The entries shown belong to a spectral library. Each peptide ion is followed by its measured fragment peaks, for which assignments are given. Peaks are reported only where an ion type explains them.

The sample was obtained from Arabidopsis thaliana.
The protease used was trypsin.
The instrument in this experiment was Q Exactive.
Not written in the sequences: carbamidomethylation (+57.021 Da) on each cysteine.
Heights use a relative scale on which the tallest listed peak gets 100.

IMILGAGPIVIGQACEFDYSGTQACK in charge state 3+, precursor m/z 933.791
<peaks>
120.08,30.5 imm F
129.10,13.7 y1-H2O+
136.08,20.6 imm Y
147.11,17.9 y1+
186.09,20.3 internal GQ
217.14,59.7 a2+
232.08,15.0 internal AC
245.13,100.0 b2+
268.17,12.4 internal GPI
290.08,17.4 internal CE
299.17,18.1 internal IGQ
307.15,44.2 y2+
310.21,16.7 internal PIV
358.22,50.0 b3+
378.18,36.3 y3+
480.32,13.8 internal PIVIG
506.25,23.2 y4+
599.36,16.8 b6+
607.29,16.6 y5+
608.38,22.5 internal PIVIGQ
656.39,14.3 b7+
664.32,68.7 y6+
751.35,76.7 y7+
866.53,23.7 b9+
914.41,62.1 y8+
965.59,33.9 b10+
1029.44,53.4 y9+
1176.51,48.6 y10+
1305.55,26.5 y11+
1465.58,26.6 y12+
1536.62,20.6 y13+
1721.72,18.3 y15+
</peaks>
Probability correct: 0.99

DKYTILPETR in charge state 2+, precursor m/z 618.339
<peaks>
136.08,43.0 imm Y
175.12,39.0 y1+
226.12,48.7 b2-H2O+
227.10,6.4 b2-NH3+
244.13,24.8 b2+
265.12,6.4 internal YT
276.17,38.8 y2+
311.17,10.0 b5++
389.18,19.5 b3-H2O+
407.20,29.9 b3+
485.24,9.4 y4-NH3+
502.26,56.2 y4+
508.25,5.6 b4+
615.35,39.8 y5+
728.44,44.6 y6+
829.48,100.0 y7+
992.55,82.7 y8+
</peaks>
Probability correct: 0.99

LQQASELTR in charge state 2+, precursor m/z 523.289
<peaks>
158.09,5.6 y1-NH3+
175.12,32.8 y1+
199.07,6.6 internal SE-H2O
214.16,2.6 a2+
217.08,2.4 internal SE
225.12,20.7 b2-NH3+
242.15,34.3 b2+
259.14,2.1 y2-NH3+
269.13,2.3 internal QAS-H2O
276.17,6.5 y2+
287.14,2.4 internal QAS
370.21,4.9 b3+
389.25,14.7 y3+
393.71,6.8 y7-H2O++
457.74,16.7 y8-H2O++
518.29,6.3 y4+
605.33,24.7 y5+
658.35,2.2 y6-H2O+
676.37,46.3 y6+
786.41,13.5 y7-H2O+
787.40,20.7 y7-NH3+
804.42,100.0 y7+
915.46,20.1 y8-NH3+
932.48,4.8 y8+
</peaks>
Probability correct: 0.99

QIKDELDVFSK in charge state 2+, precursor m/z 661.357
<peaks>
120.08,85.7 imm F
129.10,100.0 y1-H2O+
130.09,28.0 y1-NH3+
147.11,50.1 y1+
214.16,24.5 a2+
224.14,6.4 b2-H2O+
234.15,43.7 y2+
355.16,5.9 internal KDE-H2O
373.17,7.7 internal KDE
381.22,22.8 y3+
468.25,8.5 b4-NH3+
480.28,22.7 y4+
595.31,7.0 y5+
652.35,39.0 prec-H2O++
652.85,40.5 prec-NH3++
824.42,7.9 b7-H2O+
825.41,21.0 b7-NH3+
924.47,13.9 b8-NH3+
952.48,32.2 y8+
1080.57,27.3 y9+
</peaks>
Probability correct: 0.99

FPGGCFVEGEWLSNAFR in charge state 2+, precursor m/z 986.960
<peaks>
120.08,25.9 imm F
155.08,7.8 internal PG
158.09,2.2 y1-NH3+
159.09,2.2 imm W
175.12,17.0 y1+
212.10,18.2 internal PGG
217.13,27.2 a2+
245.13,10.1 b2+
275.08,7.3 internal GGC
280.11,2.7 internal CF-CO
302.15,4.2 b3+
305.17,2.2 y2-NH3+
308.11,2.4 internal CF
322.19,4.0 y2+
331.18,7.0 a4+
359.17,8.8 b4+
365.13,3.3 internal GCF
372.14,24.2 internal PGGC
376.20,12.9 y3-NH3+
393.23,10.5 y3+
407.18,2.4 internal CFV
422.15,2.4 internal GGCF
490.24,2.8 y4-NH3+
491.21,19.0 a5+
507.27,12.1 y4+
519.21,37.5 b5+
594.30,32.4 y5+
618.27,25.4 internal PGGCFV
638.28,18.6 a6+
666.27,12.2 b6+
707.39,21.5 y6+
765.34,10.3 b7+
893.47,36.7 y7+
913.42,34.4 y16++
978.46,2.8 prec-NH3++
1062.51,2.5 y9-NH3+
1079.53,94.5 y9+
1190.57,12.8 y10-H2O+
1191.56,8.3 y10-NH3+
1208.58,100.0 y10+
1290.62,2.4 y11-NH3+
1307.64,50.9 y11+
1454.71,39.1 y12+
1671.76,12.5 y14+
1728.79,38.9 y15+
</peaks>
Probability correct: 0.99